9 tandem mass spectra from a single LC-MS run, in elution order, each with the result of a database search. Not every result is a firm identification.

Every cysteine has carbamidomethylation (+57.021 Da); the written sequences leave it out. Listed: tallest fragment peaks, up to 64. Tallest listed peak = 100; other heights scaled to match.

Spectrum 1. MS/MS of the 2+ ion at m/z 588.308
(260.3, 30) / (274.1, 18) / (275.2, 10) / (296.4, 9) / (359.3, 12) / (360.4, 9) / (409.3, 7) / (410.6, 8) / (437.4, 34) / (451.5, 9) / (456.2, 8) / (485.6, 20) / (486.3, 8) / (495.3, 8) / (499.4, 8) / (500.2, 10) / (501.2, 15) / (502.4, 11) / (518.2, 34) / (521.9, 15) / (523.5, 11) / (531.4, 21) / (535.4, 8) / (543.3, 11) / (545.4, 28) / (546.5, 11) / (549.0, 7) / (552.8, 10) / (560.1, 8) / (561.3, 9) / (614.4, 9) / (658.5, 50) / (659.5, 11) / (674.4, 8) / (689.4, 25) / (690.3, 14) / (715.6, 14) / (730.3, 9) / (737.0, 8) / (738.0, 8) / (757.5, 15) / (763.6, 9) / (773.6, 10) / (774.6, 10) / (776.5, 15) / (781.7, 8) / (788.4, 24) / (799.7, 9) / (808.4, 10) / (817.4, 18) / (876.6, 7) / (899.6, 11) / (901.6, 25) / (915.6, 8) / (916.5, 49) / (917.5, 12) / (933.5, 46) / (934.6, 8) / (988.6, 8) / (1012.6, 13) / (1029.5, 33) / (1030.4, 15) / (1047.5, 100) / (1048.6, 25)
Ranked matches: {"NCKVTSEPLK": "very likely, 90%"}
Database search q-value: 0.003
Residues the ladder does not order: T5-S6, E7-P8
Labelled peaks:
(260.3, 30) y2+ / (274.1, 18) n/a / (275.2, 10) n/a / (296.4, 9) n/a / (359.3, 12) n/a / (360.4, 9) n/a / (409.3, 7) n/a / (410.6, 8) n/a / (437.4, 34) n/a / (451.5, 9) y8++ / (456.2, 8) n/a / (485.6, 20) n/a / (486.3, 8) y4+ / (495.3, 8) n/a / (499.4, 8) n/a / (500.2, 10) n/a / (501.2, 15) n/a / (502.4, 11) n/a / (518.2, 34) n/a / (521.9, 15) n/a / (523.5, 11) n/a / (531.4, 21) y9++ / (535.4, 8) n/a / (543.3, 11) n/a / (545.4, 28) n/a / (546.5, 11) n/a / (549.0, 7) n/a / (552.8, 10) n/a / (560.1, 8) n/a / (561.3, 9) n/a / (614.4, 9) n/a / (658.5, 50) n/a / (659.5, 11) n/a / (674.4, 8) y6+ / (689.4, 25) n/a / (690.3, 14) n/a / (715.6, 14) n/a / (730.3, 9) n/a / (737.0, 8) n/a / (738.0, 8) n/a / (757.5, 15) n/a / (763.6, 9) n/a / (773.6, 10) y7+ / (774.6, 10) n/a / (776.5, 15) n/a / (781.7, 8) n/a / (788.4, 24) n/a / (799.7, 9) n/a / (808.4, 10) n/a / (817.4, 18) n/a / (876.6, 7) n/a / (899.6, 11) n/a / (901.6, 25) y8+ / (915.6, 8) n/a / (916.5, 49) b8+ / (917.5, 12) b8+ isotope / (933.5, 46) n/a / (934.6, 8) n/a / (988.6, 8) n/a / (1012.6, 13) b9-NH3+ / (1029.5, 33) b9+ / (1030.4, 15) b9+ isotope / (1047.5, 100) n/a / (1048.6, 25) n/a

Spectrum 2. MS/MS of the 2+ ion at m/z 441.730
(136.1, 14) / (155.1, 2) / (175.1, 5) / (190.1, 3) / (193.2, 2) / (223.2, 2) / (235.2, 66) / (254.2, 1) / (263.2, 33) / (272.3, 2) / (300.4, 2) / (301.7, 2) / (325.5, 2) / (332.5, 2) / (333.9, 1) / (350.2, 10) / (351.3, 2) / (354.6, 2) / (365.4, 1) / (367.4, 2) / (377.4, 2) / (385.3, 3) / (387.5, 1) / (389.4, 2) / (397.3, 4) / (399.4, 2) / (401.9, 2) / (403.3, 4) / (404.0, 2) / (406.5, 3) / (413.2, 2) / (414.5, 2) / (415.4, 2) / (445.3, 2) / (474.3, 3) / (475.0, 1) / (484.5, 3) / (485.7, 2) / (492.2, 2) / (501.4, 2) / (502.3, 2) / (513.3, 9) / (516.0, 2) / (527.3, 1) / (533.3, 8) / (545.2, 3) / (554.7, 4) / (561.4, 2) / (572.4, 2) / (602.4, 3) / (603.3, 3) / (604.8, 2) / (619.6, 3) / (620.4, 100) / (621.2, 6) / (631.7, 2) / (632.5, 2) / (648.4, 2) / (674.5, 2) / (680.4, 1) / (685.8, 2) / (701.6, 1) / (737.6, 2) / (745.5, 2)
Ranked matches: not identified

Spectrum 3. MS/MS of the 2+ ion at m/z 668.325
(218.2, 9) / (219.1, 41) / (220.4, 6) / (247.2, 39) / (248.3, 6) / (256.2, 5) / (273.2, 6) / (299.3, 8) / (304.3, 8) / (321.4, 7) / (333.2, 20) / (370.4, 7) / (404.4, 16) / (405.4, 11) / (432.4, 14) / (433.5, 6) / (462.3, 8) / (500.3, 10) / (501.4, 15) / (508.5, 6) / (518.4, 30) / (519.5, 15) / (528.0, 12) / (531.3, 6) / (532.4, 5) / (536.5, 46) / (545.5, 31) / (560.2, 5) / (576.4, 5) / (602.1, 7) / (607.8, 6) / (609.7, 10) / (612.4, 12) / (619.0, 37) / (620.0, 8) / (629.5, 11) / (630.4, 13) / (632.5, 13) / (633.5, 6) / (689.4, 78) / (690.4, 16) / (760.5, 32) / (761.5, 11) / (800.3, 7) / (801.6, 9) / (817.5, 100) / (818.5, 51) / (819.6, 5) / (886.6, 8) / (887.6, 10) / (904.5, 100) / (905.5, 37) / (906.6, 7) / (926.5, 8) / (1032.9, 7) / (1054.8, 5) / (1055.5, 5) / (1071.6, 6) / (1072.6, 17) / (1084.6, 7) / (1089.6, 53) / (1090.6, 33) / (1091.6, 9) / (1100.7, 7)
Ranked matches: no confident match

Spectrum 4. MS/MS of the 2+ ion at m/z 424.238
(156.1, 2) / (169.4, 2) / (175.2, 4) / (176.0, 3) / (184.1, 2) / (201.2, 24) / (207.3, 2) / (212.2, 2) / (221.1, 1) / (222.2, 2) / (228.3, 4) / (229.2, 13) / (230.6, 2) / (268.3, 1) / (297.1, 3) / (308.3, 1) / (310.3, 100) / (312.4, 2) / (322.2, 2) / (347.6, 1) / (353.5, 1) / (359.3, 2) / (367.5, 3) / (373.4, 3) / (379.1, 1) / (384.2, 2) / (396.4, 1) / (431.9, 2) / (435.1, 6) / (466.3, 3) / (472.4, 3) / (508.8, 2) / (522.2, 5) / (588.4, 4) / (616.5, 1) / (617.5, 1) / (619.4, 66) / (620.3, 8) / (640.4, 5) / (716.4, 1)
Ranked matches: no confident match

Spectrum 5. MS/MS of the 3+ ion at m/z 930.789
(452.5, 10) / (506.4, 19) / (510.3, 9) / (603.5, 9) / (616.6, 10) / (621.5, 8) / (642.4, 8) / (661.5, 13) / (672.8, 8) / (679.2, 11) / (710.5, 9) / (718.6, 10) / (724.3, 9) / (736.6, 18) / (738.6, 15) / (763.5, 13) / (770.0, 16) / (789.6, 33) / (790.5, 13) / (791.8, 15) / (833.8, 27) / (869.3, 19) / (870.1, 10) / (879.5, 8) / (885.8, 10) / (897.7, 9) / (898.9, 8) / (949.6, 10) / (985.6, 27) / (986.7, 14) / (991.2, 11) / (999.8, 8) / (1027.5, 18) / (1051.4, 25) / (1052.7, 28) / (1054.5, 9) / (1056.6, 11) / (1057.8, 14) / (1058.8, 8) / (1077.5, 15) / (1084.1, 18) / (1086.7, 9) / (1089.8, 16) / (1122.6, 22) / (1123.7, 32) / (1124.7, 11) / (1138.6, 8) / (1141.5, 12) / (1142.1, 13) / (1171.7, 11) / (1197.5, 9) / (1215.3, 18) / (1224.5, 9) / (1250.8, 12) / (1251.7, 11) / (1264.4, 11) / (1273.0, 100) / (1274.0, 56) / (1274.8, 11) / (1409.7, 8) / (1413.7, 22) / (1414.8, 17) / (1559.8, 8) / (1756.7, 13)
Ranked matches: none found

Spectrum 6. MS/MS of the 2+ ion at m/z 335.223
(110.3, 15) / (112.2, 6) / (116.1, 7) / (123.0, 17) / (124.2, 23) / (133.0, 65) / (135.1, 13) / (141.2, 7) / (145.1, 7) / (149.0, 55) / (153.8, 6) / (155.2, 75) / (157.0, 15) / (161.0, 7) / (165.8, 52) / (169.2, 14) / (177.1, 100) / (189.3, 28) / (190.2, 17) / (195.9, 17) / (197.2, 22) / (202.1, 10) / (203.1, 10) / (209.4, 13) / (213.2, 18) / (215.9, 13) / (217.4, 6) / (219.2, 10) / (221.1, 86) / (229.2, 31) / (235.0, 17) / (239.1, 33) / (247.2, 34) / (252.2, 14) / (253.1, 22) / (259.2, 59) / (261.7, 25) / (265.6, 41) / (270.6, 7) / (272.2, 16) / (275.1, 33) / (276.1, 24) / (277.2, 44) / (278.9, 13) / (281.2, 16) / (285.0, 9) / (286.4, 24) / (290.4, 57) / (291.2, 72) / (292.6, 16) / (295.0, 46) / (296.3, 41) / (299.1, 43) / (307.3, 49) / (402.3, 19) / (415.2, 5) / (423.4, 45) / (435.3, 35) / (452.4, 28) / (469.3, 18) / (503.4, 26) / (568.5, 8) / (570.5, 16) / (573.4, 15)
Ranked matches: no reliable match

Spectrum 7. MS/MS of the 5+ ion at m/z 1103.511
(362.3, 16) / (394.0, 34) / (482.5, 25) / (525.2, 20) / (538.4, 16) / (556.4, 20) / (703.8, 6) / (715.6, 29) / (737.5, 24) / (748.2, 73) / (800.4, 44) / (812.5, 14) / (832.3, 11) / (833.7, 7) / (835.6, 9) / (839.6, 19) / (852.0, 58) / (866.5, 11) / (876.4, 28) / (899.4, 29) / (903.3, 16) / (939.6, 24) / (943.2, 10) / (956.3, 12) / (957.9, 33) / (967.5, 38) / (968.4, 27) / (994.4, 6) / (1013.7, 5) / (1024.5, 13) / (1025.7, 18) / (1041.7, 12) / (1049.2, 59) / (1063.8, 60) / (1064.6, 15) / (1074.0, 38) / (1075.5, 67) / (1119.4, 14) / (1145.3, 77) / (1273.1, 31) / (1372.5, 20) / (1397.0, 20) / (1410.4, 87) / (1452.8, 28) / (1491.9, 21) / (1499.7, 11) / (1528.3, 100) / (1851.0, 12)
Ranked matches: none found

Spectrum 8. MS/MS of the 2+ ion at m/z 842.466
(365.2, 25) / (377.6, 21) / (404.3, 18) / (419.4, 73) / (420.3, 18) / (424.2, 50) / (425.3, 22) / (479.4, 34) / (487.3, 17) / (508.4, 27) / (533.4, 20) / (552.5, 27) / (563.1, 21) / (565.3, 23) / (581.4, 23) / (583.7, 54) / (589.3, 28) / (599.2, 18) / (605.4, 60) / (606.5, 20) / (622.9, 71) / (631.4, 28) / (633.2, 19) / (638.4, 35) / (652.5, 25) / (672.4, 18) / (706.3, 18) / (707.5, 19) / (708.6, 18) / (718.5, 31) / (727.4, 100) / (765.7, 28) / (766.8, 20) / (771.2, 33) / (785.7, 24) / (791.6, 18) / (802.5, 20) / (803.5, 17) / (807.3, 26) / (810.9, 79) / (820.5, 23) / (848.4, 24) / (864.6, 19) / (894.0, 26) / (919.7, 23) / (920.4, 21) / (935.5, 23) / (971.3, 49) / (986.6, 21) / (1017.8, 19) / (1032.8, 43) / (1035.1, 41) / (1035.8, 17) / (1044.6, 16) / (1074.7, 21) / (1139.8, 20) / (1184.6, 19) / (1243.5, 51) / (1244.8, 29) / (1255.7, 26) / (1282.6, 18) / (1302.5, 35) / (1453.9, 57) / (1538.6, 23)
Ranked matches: no reliable match

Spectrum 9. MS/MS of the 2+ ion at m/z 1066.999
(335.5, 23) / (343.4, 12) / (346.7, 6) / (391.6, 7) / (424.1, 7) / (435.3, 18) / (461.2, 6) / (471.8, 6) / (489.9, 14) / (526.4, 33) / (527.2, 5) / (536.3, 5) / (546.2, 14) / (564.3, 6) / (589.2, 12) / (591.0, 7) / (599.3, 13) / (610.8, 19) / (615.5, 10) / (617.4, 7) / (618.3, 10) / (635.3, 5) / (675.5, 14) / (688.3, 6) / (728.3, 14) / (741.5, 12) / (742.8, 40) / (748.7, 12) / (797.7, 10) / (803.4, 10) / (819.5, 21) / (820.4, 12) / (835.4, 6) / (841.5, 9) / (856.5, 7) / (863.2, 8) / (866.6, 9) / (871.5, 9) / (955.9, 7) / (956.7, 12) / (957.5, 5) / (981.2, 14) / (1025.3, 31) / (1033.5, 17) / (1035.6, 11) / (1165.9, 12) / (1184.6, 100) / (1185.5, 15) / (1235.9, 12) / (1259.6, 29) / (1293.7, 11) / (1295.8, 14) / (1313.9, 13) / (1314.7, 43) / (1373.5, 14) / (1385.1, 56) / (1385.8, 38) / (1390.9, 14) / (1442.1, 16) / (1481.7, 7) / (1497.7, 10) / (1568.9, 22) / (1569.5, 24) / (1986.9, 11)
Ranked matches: not identified

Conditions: Source species: Sus scrofa domesticus. The study characterises the proteomes of boar epididymal spermatozoa, ejaculated spermatozoa and seminal plasma to identify seminal plasma proteins bound to ejaculated sperm. Pooled samples from several boars were separated by SDS-PAGE into 20 gel bands each, and each band was analysed by nanoLC-MS/MS, in technical triplicate for the sperm samples. SDS protein extraction, SDS-PAGE (4-20%) cut into 20 bands, in-gel digestion, C18 zip-tip cleanup; nanoLC (PepMap C18 50 cm, 90 min gradient) on LTQ Orbitrap Velos, positive DDA top-20 CID. The sample: strain: Pietrain; material: epididymal spermatozoa; health: mature fertile; fraction: gel band 14; extract: SDS extraction, SDS-PAGE in-gel tryptic digest. Digestion protease: trypsin. Instrument: LTQ Orbitrap Velos; fragmentation: CID. The fragment scans are low resolution (about ±0.5 m/z).